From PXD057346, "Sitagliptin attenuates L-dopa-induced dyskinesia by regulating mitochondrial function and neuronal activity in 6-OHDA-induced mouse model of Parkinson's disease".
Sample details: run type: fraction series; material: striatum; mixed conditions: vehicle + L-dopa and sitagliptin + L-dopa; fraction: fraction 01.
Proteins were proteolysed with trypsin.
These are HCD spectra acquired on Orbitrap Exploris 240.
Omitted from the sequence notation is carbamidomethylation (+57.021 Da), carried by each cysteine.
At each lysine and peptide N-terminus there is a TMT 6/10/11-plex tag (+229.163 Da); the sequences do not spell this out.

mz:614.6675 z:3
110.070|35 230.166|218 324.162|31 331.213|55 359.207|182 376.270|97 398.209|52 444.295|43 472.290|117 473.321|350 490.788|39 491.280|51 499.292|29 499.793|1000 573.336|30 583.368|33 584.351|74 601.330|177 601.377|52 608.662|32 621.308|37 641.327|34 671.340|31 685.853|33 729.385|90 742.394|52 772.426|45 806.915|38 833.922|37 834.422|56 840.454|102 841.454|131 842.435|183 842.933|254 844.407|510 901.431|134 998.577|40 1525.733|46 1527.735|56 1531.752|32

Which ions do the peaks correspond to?
230.166 tag ion; 331.213 a(1); 359.207 b(1); 376.270 y(1); 398.209 internal GPSR; 444.295 a(2); 472.290 b(2); 473.321 y(2); 490.788 y(7)-H2O(2+); 491.280 y(7)-NH3(2+); 499.793 y(7)(2+); 573.336 a(3); 583.368 y(3)-H2O; 584.351 y(3)-NH3; 601.330 b(3); 601.377 y(3); 608.662 prec-H2O(3+); 621.308 b(9)(2+); 685.853 y(10)(2+); 729.385 b(4); 742.394 y(11)(2+); 844.407 b(5); 901.431 b(6); 998.577 y(7)

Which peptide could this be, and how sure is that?
1) EIEQN[Deamidated]GPSRQPK, 0.99

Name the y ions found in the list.
y1, y2, y3, y7, y10 and y11.

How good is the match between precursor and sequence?
The theoretical value, m/z 614.6756, yields a relative error of -13.1 ppm.

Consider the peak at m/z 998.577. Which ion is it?
The peak at m/z 998.577 is assigned to y(7), which represents the last 7 residues (GPSRQPK), charge 1+.